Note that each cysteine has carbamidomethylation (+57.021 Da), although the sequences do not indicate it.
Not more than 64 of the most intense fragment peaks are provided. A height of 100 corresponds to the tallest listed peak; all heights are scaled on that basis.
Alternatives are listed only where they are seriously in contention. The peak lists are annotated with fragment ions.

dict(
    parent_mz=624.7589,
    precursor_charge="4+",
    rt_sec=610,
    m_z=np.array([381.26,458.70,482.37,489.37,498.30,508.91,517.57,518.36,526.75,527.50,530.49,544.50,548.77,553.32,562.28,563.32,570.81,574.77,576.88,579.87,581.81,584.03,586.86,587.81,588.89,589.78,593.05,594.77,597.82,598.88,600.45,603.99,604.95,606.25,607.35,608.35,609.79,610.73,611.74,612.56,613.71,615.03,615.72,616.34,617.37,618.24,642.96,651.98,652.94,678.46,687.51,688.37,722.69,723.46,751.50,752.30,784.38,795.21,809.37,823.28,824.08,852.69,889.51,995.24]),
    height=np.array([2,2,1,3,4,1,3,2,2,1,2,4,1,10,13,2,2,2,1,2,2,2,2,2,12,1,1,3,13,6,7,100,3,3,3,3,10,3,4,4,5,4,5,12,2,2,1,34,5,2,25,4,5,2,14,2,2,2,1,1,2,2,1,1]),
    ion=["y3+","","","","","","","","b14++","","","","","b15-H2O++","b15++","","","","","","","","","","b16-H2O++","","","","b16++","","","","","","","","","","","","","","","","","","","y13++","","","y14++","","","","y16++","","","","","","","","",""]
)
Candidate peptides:
- AGDQHGGGGGGGSGAAGGGGGENYDDPHK [confident]
Theoretical neutral mass: 2495.0082 Da; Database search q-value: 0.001; Source protein: Heterogeneous nuclear ribonucleoprotein L (Hnrnpl, F1LQ48); Taxon: Rattus norvegicus; Cleavage: one end was not made by the enzyme

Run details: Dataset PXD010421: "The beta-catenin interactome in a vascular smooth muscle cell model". Sample species: Rattus norvegicus. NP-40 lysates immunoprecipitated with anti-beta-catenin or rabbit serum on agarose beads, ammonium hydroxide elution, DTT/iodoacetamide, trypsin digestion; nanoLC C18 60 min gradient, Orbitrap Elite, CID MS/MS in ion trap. Recorded for this sample: strain: A10 (ATCC CRL-1476); material: aortic vascular smooth muscle cells; medium: high glucose DMEM with 10% fetal bovine serum; treatment: rabbit serum control pull-down; extract: immunoprecipitate eluate. The peptides come from proteins digested with trypsin. Fragment spectra were generated by CID and measured on LTQ Orbitrap Elite. The fragment scans are low resolution (about ±0.5 m/z).